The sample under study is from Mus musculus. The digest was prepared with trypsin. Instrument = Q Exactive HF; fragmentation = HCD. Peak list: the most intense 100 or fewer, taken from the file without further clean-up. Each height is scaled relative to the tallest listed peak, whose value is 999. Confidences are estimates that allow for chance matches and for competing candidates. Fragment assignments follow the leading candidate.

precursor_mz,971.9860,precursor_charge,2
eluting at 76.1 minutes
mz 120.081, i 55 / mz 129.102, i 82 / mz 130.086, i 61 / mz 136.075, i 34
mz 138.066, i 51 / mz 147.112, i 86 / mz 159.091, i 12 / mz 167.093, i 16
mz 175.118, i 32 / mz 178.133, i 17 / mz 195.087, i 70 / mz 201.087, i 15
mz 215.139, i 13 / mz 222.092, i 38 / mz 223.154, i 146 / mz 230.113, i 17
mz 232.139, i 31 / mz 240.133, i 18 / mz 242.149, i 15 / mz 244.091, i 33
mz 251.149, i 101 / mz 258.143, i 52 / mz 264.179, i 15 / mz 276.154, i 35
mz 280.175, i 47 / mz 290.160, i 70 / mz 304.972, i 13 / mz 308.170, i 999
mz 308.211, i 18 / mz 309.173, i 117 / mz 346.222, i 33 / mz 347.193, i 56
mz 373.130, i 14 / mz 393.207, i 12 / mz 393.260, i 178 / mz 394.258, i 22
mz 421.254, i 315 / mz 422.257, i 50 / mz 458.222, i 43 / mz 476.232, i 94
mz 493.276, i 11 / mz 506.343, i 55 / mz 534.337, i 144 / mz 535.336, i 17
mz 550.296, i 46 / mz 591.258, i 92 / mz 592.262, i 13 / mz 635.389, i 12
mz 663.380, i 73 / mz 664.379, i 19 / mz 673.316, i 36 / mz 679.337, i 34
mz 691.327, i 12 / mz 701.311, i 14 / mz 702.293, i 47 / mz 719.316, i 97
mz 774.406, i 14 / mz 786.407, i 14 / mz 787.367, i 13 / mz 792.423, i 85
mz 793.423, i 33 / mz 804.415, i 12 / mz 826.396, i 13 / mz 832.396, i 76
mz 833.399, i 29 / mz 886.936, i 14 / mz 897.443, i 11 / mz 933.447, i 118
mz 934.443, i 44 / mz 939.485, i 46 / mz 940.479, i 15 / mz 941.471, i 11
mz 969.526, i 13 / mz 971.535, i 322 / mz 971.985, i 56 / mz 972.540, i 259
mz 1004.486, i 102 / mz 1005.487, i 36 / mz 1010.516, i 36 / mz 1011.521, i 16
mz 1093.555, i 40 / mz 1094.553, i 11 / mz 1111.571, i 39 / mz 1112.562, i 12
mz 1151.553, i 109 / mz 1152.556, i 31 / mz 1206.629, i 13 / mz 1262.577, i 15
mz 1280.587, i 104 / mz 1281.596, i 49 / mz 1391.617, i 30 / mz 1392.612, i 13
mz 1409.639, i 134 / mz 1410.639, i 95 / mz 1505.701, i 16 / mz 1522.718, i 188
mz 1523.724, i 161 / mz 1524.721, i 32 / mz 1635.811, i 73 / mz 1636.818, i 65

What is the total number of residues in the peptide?
A total of 17 residues.

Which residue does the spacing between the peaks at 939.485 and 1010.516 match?
The spacing comes out at 71.031. That corresponds to alanine (A), residue mass 71.037.

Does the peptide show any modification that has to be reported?
The answer is no.

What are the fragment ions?
y1+ (147.11), y2+ (276.15), y3+ (347.19), y4+ (476.23), y5+ (591.26), y6+ (719.32), y7+ (832.40), y8+ (933.45), y9+ (1004.49), y10+ (1151.55), y11+ (1280.59), y12+ (1409.64), y13+ (1522.72), y14+ (1635.81), y15++ (886.94), b3+ (308.17), b4+ (421.25), b5+ (534.34), b6+ (663.38), b7+ (792.42), b8+ (939.49), b9+ (1010.52), b10+ (1111.57), y1-H2O+ (129.10), y1-NH3+ (130.09), y2-H2O+ (258.14), y4-H2O+ (458.22), y6-H2O+ (701.31), y6-NH3+ (702.29), y11-H2O+ (1262.58), y12-H2O+ (1391.62), y13-NH3+ (1505.70), b3-H2O+ (290.16), b7-H2O+ (774.41), b10-H2O+ (1093.56), b11-H2O+ (1206.63), a3+ (280.18), a4+ (393.26), a5+ (506.34), prec++ (971.99), int(GH-CO) (167.09), int(GH) (195.09), int(EA) (201.09), int(TL) (215.14), int(HI-CO) (223.15), int(LQ) (242.15), int(QD) (244.09), int(HI) (251.15), int(HILE) (493.28), immonium F (120.08), b3+ 13C (309.17), b4+ 13C (422.26), b5+ 13C (535.34), y5+ 13C (592.26), b6+ 13C (664.38), b7+ 13C (793.42), y7+ 13C (833.40), y8+ 13C (934.44), y9+ 13C (1005.49), b9+ 13C (1011.52), b10-H2O+ 13C (1094.55), y10+ 13C (1152.56), y11+ 13C (1281.60), y12-H2O+ 13C (1392.61), y12+ 13C (1410.64), y13+ 13C (1523.72), y13+ 13C2 (1524.72), y14+ 13C (1636.82)

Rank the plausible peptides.
LGHILEEFATLQDEAEK, 0.99

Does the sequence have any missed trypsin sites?
The peptide contains none.

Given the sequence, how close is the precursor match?
The calculated m/z is 971.9915, so the error is -5.6 ppm.

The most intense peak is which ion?
The peak at m/z 308.170 is assigned to b3+, which represents the first 3 residues (LGH), charge 1+.

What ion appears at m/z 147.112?
The identity of the m/z 147.112 peak is y1+: the last residue (K), charge 1+.